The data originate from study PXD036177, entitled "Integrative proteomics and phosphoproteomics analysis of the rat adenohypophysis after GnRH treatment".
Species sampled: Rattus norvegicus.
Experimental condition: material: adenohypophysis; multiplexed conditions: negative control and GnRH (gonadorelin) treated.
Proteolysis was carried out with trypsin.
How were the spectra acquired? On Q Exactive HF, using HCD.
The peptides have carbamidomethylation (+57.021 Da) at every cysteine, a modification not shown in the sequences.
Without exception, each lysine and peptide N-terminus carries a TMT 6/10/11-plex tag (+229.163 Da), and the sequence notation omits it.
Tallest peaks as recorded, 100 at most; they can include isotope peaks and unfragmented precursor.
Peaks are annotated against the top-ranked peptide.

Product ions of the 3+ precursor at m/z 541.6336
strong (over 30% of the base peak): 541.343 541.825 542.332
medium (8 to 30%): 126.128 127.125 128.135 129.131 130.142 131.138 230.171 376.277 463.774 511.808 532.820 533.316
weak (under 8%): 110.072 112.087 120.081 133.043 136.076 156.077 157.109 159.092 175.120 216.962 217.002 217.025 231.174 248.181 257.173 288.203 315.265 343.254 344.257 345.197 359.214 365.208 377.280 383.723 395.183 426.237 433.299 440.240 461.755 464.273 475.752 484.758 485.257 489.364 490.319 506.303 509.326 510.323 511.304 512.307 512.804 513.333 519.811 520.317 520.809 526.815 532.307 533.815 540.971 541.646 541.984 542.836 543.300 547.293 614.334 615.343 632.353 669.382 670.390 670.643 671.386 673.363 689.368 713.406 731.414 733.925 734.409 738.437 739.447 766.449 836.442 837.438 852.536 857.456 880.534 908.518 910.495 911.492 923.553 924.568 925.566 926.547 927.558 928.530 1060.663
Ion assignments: immonium H at 110.072; immonium R-NH3 at 112.087; immonium F at 120.081; reporter ion at 126.128; reporter ion at 127.125; reporter ion at 128.135; reporter ion at 129.131; reporter ion at 130.142; reporter ion at 131.138; y1-H2O at 157.109; y1 at 175.120; cleaved tag at 230.171; cleaved tag isotope at 231.174; b1 at 359.214; y6 2+ at 383.723; b3 at 543.300; b4 at 614.334; b4 isotope at 615.343; y5 at 669.382; y5 isotope at 670.390; b5 at 713.406; b7 at 857.456; y8 at 910.495; y8 isotope at 911.492
Best match: EPSAVSGPPHLFR, 99%
Modifications: only the fixed ones; Calculated mass: 1621.8779 Da; Mass error: +0.6 ppm; Backbone bonds with an ion: 7 of 12; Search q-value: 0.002; Residues whose order the peaks leave open: P2-S3, S6-G7, P9-F12